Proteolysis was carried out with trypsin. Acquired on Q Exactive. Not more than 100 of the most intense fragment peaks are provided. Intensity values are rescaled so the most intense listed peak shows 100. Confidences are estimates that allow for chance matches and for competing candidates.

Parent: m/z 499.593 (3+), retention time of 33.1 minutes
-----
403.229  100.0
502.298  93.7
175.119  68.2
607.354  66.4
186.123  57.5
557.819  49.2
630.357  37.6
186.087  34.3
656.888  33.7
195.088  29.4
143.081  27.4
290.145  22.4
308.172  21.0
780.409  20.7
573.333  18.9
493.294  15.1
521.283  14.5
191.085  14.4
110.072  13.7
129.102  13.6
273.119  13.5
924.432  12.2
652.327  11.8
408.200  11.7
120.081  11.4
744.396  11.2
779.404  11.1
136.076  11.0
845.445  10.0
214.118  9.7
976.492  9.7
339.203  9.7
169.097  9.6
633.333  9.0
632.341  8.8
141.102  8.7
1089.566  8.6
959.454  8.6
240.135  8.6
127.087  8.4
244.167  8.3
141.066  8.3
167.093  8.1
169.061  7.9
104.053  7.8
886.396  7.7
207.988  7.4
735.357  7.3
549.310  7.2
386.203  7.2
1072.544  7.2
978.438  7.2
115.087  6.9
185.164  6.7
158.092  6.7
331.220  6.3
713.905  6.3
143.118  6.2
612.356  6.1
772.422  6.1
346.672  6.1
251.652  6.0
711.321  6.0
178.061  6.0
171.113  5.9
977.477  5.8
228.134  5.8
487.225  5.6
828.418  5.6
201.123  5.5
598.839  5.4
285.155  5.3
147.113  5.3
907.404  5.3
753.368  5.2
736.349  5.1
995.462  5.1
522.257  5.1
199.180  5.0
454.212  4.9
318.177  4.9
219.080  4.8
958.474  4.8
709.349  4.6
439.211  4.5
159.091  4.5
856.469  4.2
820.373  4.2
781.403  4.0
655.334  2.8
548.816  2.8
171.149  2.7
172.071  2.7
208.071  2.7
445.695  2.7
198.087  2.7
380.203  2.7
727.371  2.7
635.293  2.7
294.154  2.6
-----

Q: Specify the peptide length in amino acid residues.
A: Length: 14 residues.

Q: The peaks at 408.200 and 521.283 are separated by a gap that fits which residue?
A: The gap amounts to 113.083; the matching residue is leucine or isoleucine (L/I) at residue mass 113.084.

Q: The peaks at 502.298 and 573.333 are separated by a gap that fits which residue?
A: Observed 71.035, residue mass 71.037, matched to alanine (A).

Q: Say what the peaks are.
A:
ion	m/z
y1	175.12
y2	290.15
y3	403.23
y4	502.30
y4++	251.65
y5	573.33
y6	630.36
y7	744.40
y8	845.45
y9	976.49
y10	1089.57
b2	214.12
b4	408.20
b5	521.28
b6	652.33
b7	753.37
b9	924.43
b10	995.46
y1-NH3	158.09
y2-NH3	273.12
y3-NH3	386.20
y6-H2O	612.36
y7-NH3	727.37
y8-NH3	828.42
y9-H2O	958.47
y9-NH3	959.45
y10-NH3	1072.54
y12-H2O++	633.33
b6-NH3	635.29
b7-H2O	735.36
b7-NH3	736.35
b9-NH3	907.40
b9-NH3++	454.21
b10-H2O	977.48
b10-NH3	978.44
a2	186.12
a4	380.20
internal AV-CO	143.12
internal GH-CO	167.09
internal AV	171.11
internal NG	172.07
internal GH	195.09
internal GAV	228.13
internal VGH	294.15
internal GHL	308.17
internal GHLM	439.21
Imm-M	104.05
Imm-H	110.07

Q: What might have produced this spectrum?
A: NVGHLMTNGAVLDR
Match confidence: 99%